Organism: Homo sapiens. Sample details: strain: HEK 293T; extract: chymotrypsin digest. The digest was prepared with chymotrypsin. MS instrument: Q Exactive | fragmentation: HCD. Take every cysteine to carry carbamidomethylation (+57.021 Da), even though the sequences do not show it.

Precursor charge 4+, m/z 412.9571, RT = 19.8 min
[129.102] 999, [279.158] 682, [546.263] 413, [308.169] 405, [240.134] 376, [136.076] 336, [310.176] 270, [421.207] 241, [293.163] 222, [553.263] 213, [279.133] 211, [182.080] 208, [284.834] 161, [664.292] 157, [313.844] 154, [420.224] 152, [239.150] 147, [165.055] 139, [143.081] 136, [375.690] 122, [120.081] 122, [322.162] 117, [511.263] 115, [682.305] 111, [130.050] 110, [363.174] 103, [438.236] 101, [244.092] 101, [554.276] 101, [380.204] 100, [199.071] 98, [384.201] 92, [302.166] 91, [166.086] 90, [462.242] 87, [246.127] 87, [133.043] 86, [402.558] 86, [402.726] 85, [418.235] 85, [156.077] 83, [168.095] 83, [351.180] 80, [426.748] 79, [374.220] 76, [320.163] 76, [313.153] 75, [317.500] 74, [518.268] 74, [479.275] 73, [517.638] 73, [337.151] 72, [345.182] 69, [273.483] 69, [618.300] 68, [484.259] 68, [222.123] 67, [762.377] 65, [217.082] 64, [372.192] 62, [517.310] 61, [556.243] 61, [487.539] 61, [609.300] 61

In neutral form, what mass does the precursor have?
1647.799 Da, found by subtracting 1.00728 from the m/z and multiplying the difference by 4.

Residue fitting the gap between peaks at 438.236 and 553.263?
The distance between the peaks is 115.027, which fits the residue mass of aspartate (D), 115.027.

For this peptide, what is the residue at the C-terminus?
Tyrosine, symbol Y.

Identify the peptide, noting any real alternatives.
KNHVKCISEDQKY - high, 99%

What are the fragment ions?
{"182.080": "y1 +Y", "310.176": "y2 +K", "438.236": "y3 +Q", "553.263": "y4 +D", "682.305": "y5 +E", "380.204": "b3 +KNH", "479.275": "b4 +V", "384.201": "b6++ +KC", "484.259": "b8++ +IS", "420.224": "y3-H2O", "421.207": "y3-NH3", "664.292": "y5-H2O", "363.174": "b3-NH3", "462.242": "b4-NH3", "375.690": "b6-NH3++", "351.180": "int. NHV", "133.043": "imm(C(cam))", "136.076": "imm(Y)"}

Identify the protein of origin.
Cell growth-regulating nucleolar protein (LYAR, Q9NX58), residues 46 to 58.

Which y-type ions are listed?
y1, y2, y3, y4 and y5.